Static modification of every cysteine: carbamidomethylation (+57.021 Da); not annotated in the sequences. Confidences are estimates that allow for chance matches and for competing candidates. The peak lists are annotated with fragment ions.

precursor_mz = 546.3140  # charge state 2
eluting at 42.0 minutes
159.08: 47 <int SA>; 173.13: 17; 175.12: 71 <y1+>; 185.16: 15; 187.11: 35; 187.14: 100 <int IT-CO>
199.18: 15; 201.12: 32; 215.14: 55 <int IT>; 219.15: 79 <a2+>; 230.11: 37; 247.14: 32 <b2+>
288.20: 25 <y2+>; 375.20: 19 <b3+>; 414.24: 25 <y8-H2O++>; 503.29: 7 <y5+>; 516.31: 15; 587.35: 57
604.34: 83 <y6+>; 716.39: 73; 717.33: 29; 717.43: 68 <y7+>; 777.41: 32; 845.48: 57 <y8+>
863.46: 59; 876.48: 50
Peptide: FVQITSAGLR
Match confidence: 0.99
Modified residues: none
Monoisotopic mass: 1090.6135 Da
Error: -0.0 ppm
Matched intensity: 59%
Precursor neutral mass: 1090.613 Da
Order not fixed by the main ion series: F1-V2, S6-G8

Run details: Sample conditions: organism: Homo sapiens; material: dental calculus (ancient). Peptides were produced with trypsin as the protease. Mass spectrometer used: Q Exactive HF.